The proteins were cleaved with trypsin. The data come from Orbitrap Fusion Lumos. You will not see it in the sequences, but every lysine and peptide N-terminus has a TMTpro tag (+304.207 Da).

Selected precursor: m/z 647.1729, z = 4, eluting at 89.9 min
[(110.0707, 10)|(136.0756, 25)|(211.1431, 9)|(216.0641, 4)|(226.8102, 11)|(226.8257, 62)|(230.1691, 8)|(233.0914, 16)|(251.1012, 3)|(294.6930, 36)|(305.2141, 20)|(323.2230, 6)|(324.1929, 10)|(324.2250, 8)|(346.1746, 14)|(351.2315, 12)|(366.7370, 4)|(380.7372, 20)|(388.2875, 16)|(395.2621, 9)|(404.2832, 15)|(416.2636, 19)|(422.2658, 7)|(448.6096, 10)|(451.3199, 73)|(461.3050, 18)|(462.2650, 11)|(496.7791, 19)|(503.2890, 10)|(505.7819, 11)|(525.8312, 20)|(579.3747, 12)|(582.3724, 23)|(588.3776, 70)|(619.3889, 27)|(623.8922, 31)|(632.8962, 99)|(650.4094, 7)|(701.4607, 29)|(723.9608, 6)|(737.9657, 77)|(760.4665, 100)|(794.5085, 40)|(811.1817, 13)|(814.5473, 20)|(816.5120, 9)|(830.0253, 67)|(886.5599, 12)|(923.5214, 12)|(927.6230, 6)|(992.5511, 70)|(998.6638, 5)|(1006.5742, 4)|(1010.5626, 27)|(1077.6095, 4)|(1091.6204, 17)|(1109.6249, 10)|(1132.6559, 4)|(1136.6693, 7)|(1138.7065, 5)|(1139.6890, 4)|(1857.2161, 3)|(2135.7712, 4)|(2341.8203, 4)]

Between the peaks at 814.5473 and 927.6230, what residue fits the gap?
That is a gap of 113.0757, so it matches leucine or isoleucine (L/I) (residue mass 113.0841).

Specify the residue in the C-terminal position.
K, lysine.

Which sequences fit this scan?
KQANLTPLLAILLHK (very high)

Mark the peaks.
632.90 b6²⁺
737.97 b8²⁺
451.32 y1
588.38 y2
830.03 b10²⁺
794.51 b9²⁺
294.69 y2²⁺
623.89 b6-H2O²⁺
701.46 y3
582.37 b5²⁺
814.55 y4
525.83 b4²⁺
305.21 cleaved tag
351.23 y3²⁺
886.56 b11²⁺
110.07 Imm-H
395.26 internal-PLLA
211.14 internal-PL
324.23 internal-PLL
927.62 y5
998.66 y6

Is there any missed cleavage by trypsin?
1, C-terminal to K1.

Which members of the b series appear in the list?
b4, b5, b6, b8, b9, b10 and b11.

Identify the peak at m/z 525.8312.
m/z 525.8312 is assigned as b4²⁺, that is, the first 4 residues (KQAN), charge 2+.